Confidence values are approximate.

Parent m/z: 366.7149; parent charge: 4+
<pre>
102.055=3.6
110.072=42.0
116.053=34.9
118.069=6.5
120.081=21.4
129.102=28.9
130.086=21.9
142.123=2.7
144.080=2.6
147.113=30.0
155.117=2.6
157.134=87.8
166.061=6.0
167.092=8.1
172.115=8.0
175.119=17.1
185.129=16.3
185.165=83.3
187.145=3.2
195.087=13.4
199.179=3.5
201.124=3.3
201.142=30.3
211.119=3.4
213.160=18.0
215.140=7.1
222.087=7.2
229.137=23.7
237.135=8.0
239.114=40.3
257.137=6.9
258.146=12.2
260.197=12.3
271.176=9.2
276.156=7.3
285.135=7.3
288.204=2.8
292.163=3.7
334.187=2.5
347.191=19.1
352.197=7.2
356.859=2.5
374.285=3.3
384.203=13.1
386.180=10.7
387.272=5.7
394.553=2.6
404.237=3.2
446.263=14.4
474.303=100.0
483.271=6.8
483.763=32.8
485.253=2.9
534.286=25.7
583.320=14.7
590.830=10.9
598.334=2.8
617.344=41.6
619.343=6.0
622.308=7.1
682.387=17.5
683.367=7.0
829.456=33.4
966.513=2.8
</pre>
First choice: ALVITHFVHVAEK, probability 0.99
Modifications: none; Monoisotopic mass: 1462.8296 Da; Mass error: +0.6 ppm; Intensity explained: 47%; Bonds covered: 11 of 12; Taxon: Homo sapiens; Measured neutral mass: 1462.830 Da; Order not shown by the fragments: A1-L2
Ions assigned: 102.055 is immonium E | 110.072 is immonium H | 120.081 is immonium F | 129.102 is y1-H2O | 130.086 is y1-NH3 | 147.113 is y1 | 157.134 is a2 | 185.129 is b2 | 258.146 is y2-H2O | 276.156 is y2 | 292.163 is y5++ | 334.187 is internal-ITH-H2O | 347.191 is y3 | 352.197 is internal-ITH | 384.203 is internal-HFV | 386.180 is internal-THF | 446.263 is y4 | 483.271 is internal-FVHV | 483.763 is y8++ | 485.253 is internal-THFV | 534.286 is y9++ | 583.320 is y5 | 590.830 is y10++ | 682.387 is y6 | 829.456 is y7 | 966.513 is y8

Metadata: The sample under study is from Homo sapiens. Recorded for this sample: material: peripheral blood mononuclear cell nuclear extract; treatment: none (nuclear proteome); extract: nuclear extract, FASP digest; method: label-free, SAX fractionation; fraction: SAX pH 11. The enzyme used for digestion was trypsin. Fragmentation was carried out by HCD.